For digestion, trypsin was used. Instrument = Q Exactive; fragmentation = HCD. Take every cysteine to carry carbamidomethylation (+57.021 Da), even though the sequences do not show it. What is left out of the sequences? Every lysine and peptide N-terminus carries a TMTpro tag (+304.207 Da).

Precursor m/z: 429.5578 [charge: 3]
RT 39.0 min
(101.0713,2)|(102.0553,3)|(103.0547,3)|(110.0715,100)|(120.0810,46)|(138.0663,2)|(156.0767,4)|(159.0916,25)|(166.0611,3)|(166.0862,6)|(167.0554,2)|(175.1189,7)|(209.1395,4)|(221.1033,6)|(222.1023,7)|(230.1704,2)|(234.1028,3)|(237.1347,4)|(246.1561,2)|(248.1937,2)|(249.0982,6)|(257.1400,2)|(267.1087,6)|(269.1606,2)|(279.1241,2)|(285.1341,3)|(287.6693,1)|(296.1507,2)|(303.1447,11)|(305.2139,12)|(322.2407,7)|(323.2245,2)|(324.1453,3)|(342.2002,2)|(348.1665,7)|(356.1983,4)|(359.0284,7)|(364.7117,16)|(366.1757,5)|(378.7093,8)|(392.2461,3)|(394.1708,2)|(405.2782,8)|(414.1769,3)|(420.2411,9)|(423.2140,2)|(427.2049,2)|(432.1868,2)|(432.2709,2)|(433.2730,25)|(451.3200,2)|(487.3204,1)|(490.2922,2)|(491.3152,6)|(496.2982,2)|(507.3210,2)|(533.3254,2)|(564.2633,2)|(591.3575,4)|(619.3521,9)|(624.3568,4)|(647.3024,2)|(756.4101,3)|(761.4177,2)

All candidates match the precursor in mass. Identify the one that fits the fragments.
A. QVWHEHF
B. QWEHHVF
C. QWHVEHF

Chosen: C (QWHVEHF).

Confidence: 0.95
Identified fragments: 166.09 is y1, 303.14 is y2, 432.19 is y3, 433.27 is b1, 619.35 is b2, 756.41 is b3, 378.71 is b3^2, 285.13 is y2-H2O, 414.18 is y3-H2O, 405.28 is a1, 591.36 is a2, 209.14 is internal HV-CO, 237.13 is internal HV, 249.10 is internal EH-H2O, 267.11 is internal EH, 296.15 is internal WH-CO, 324.15 is internal WH, 348.17 is internal HVE-H2O, 366.18 is internal HVE, 423.21 is internal WHV, 101.07 is immonium Q, 102.06 is immonium E, 110.07 is immonium H, 120.08 is immonium F, 159.09 is immonium W, 305.21 is cleaved tag